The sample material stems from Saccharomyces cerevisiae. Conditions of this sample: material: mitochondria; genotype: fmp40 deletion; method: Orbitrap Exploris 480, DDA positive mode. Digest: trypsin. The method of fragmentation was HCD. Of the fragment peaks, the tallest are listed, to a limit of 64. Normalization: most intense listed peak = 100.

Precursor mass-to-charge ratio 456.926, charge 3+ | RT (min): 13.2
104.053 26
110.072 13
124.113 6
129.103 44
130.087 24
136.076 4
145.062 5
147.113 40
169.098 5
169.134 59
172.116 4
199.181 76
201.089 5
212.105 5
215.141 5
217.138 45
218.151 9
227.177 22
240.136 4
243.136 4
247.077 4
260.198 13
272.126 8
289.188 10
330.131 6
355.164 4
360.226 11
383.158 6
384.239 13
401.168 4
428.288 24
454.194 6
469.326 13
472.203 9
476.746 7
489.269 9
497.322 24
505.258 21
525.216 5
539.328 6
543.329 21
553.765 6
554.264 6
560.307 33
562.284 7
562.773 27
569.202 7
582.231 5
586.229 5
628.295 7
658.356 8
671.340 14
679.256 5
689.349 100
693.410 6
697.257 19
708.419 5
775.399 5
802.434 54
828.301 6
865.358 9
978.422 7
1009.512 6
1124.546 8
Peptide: RVAGLPNVDDKGK (90%)
PTMs: none
Calculated monoisotopic mass: 1367.7521 Da
Intensity explained: 18%
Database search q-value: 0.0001
Protein: Cytochrome B pre-mRNA-processing protein 6 (CBP6, P07253)
Measured neutral mass: 1367.756 Da
Peak identities: 129.103 [y1-H2O] | 130.087 [y1-NH3] | 147.113 [y1] | 384.239 [b4] | 469.326 [a5] | 497.322 [b5] | 562.284 [y5] | 708.419 [b7] | 775.399 [y7]